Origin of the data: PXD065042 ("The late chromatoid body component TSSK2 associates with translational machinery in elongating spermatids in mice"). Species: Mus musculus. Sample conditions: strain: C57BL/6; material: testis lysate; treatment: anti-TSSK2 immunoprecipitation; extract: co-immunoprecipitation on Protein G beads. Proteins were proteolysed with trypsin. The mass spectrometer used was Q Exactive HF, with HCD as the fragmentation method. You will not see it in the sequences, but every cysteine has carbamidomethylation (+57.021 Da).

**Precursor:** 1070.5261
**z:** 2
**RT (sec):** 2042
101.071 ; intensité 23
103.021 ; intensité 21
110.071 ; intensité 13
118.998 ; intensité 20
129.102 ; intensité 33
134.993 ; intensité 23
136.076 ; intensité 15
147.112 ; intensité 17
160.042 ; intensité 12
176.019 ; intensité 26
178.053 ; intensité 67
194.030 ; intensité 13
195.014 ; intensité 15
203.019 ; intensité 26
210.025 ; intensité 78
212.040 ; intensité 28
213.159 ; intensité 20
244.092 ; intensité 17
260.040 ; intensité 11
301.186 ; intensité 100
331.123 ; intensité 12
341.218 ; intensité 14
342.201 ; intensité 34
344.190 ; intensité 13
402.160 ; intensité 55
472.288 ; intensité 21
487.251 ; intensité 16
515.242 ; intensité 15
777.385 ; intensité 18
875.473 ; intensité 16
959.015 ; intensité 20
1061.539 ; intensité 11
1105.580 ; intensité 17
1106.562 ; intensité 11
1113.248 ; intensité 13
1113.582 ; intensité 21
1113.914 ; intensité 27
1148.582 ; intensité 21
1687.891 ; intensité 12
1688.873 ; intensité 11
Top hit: ASQDINSYLSWFQQK[Carbamyl]PGK [0.35]
Observed mass: 2139.038 Da
Matched peaks: Q immonium at 101.071; y_1-H2O at 129.102; Y immonium at 136.076; y_1 at 147.112; y_3 at 301.186; internal SQD at 331.123; b_4 at 402.160; y_4 at 472.288; a_5 at 487.251; b_5 at 515.242; y_7 at 875.473; y_8 at 1061.539; y_9 at 1148.582